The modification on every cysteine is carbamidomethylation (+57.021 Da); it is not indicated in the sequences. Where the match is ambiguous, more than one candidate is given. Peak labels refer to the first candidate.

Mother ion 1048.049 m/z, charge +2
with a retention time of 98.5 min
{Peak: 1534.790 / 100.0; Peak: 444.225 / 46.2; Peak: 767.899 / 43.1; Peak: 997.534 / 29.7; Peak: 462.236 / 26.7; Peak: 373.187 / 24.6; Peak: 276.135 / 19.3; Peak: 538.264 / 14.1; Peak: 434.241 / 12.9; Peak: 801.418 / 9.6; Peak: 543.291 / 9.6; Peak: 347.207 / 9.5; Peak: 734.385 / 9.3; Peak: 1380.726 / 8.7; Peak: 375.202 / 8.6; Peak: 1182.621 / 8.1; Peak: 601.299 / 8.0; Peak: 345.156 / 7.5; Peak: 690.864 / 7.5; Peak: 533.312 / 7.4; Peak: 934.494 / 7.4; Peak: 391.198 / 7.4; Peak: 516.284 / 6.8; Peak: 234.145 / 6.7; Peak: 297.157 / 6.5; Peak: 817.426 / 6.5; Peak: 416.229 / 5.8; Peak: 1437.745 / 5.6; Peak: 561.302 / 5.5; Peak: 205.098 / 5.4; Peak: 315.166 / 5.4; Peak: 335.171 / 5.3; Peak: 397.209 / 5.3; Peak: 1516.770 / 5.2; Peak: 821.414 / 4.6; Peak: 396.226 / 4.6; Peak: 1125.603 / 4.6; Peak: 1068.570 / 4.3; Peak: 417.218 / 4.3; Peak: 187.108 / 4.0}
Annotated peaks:
y16	1534.790
b5-H2O	444.225
y16²⁺	767.899
y9	997.534
b5	462.236
b4-H2O	373.187
int. FGA	276.135
a5	434.241
y7	801.418
b6-H2O	543.291
y14	1380.726
int. VFGA	375.202
y12	1182.621
y5	601.299
y14²⁺	690.864
a6	533.312
b4	391.198
y2	234.145
y17²⁺	817.426
y15	1437.745
b6	561.302
int. FG	205.098
y3	397.209
y16-H2O	1516.770
y11	1125.603
y10	1068.570
b2	187.108
Ranked matches:
1) SVFGAVPGPTGGAPVSIGFYSK, high
Chemical formula: C98H147N23O28
Monoisotopic mass: 2094.0786 Da
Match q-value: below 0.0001
Protein: Murein endopeptidase, Metallo peptidase, MEROPS family M74 (Pden_2659, A1B5F2)
Order taken from the database: S1-V2, F3-G4, P9-T10, P14-V15, S16-I17, G18-F19, S21-K22

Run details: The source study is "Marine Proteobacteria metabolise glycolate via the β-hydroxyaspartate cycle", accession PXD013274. The specimen is from Paracoccus denitrificans PD1222. Sample conditions: strain: PD1222; material: cells; time: mid-exponential phase; extract: SDS lysate, tryptic peptides (SP3). Digest: trypsin. Acquired on Q Exactive.